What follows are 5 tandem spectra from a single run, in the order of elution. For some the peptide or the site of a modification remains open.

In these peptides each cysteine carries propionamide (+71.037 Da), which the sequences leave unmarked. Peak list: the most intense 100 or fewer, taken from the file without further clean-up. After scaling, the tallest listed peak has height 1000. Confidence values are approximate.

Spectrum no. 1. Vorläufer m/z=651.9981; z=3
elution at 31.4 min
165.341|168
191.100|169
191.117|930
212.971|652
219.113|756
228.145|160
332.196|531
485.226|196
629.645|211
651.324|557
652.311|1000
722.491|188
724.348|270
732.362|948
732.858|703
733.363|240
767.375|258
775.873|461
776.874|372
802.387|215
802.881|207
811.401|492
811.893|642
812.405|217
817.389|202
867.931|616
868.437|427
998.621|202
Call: AFLASPEHMNRPINGNGK picked at isotope +1 - 60%; else anything else - 40%
Assigned peaks:
- a2, 191.117
- b2, 219.113
- b3, 332.196
- b13-NH3++, 724.348
- y13++, 732.362
- y13++ isotope, 732.858
- y13++ 2nd isotope, 733.363
- y14-NH3++, 767.375
- y14++, 775.873
- y15-H2O++, 802.387
- y15++, 811.401
- y16++, 867.931
- y16++ isotope, 868.437

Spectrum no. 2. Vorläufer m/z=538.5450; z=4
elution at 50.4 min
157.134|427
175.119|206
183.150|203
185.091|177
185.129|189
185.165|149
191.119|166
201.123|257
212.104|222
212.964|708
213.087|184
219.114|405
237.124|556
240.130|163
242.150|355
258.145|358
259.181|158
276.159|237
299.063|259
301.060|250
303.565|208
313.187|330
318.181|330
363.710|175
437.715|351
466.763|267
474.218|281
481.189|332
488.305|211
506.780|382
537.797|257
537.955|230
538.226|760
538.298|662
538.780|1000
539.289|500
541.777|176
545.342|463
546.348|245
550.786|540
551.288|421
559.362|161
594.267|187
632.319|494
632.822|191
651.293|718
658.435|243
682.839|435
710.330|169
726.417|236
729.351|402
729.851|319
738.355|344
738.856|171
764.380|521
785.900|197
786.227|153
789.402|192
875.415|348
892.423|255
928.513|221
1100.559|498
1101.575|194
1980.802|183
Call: VKFAVLQTYGDTTHTLVEK picked at isotope +1 - 99%
Modified residues: none
Cleavages seen: 9 of 18
Assigned peaks:
- y2-H2O, 258.145
- y2, 276.159
- internal-FAV, 318.181
- y6++, 363.710
- y4, 488.305
- parent++++, 538.298
- y10-H2O++, 541.777
- b5, 545.342
- b5 isotope, 546.348
- y10++, 550.786
- y10++ isotope, 551.288
- y11++, 632.319
- y11++ isotope, 632.822
- b6, 658.435
- y12++, 682.839
- y6, 726.417
- y13-NH3++, 738.355
- y13-NH3++ isotope, 738.856
- y8, 928.513
- y10, 1100.559

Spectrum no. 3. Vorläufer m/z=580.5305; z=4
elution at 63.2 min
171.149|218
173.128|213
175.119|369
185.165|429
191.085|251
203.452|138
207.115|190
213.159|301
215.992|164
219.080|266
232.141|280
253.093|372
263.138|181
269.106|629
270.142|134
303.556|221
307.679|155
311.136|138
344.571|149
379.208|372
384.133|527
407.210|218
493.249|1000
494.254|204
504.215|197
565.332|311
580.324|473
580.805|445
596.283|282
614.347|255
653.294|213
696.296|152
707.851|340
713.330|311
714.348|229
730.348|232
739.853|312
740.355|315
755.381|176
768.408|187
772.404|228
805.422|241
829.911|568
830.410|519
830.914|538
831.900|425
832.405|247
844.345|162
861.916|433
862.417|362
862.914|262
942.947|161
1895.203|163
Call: VIMHDPFAM(ox)RPFFGYNFGR picked at isotope +1 - 98%
Modified residues: oxidation on M9
Cleavages seen: 10 of 18
Assigned peaks:
- y1, 175.119
- a2, 185.165
- b2, 213.159
- y2, 232.141
- y3, 379.208
- internal-MHD, 384.133
- y4, 493.249
- y4 isotope, 494.254
- b5, 596.283
- y12-CH4SO++, 707.851
- y6, 713.330
- y12++, 739.853
- y18+++, 740.355
- y14-CH4SO++, 829.911
- y14-CH4SO++ isotope, 830.410
- y14-CH4SO++ 2nd isotope, 830.914
- b14++, 831.900
- b14++ isotope, 832.405
- y14++, 861.916
- y14++ isotope, 862.417
- y14++ 2nd isotope, 862.914

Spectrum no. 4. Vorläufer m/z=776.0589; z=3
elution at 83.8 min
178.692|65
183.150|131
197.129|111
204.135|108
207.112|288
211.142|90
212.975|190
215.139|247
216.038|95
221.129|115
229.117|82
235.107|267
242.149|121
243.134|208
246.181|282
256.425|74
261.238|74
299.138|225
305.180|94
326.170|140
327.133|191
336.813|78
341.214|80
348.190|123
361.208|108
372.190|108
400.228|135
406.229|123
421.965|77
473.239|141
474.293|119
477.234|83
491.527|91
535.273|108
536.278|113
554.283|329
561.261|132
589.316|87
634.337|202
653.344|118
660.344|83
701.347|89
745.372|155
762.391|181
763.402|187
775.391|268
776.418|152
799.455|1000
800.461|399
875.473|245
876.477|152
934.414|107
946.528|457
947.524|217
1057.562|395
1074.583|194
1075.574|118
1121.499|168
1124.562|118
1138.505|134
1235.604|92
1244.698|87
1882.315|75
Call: ELFTDVDNFGIQFPLDLDVK picked at isotope +1 - 99%
Modified residues: none
Cleavages seen: 11 of 19
Assigned peaks:
- internal-PL-CO, 183.150
- internal-PL, 211.142
- a2, 215.139
- internal-LD, 229.117
- internal-IQ, 242.149
- b2, 243.134
- y2, 246.181
- internal-PLD, 326.170
- y3, 361.208
- b3-H2O, 372.190
- y7++, 400.228
- b4-H2O, 473.239
- y4, 474.293
- internal-LFTD, 477.234
- internal-PLDLD, 554.283
- y5, 589.316
- y7, 799.455
- y7 isotope, 800.461
- b8, 934.414
- y8, 946.528
- y8 isotope, 947.524
- y9-NH3, 1057.562
- y9, 1074.583
- b10, 1138.505
- y11, 1244.698

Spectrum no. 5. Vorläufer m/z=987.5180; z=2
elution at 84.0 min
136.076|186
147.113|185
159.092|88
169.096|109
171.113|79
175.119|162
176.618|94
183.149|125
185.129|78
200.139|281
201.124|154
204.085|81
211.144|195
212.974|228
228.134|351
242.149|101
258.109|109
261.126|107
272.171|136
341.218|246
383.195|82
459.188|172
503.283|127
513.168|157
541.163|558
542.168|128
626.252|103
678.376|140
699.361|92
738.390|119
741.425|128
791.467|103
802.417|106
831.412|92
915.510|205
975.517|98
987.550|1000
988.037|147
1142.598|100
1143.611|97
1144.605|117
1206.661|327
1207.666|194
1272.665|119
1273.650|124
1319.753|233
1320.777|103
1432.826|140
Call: NLLSSWEEVIDIADQLK picked at isotope +1 - 90%
Modified residues: none
Cleavages seen: 6 of 16
Assigned peaks:
- y1, 147.113
- Imm-W, 159.092
- a2, 200.139
- b2, 228.134
- b3, 341.218
- y4, 503.283
- y8, 915.510
- y11, 1272.665

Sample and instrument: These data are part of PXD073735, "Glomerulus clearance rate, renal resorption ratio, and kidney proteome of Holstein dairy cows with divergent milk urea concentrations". The sample material stems from Bos taurus. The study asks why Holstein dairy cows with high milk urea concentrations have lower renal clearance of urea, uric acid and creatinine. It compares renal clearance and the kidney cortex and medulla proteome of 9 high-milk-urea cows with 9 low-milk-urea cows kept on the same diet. The sample: strain: German Holstein; material: kidney cortex and medulla; medium: total mixed ration, 15% crude protein. The sample was digested using trypsin. Note that the instrument was Q Exactive HF.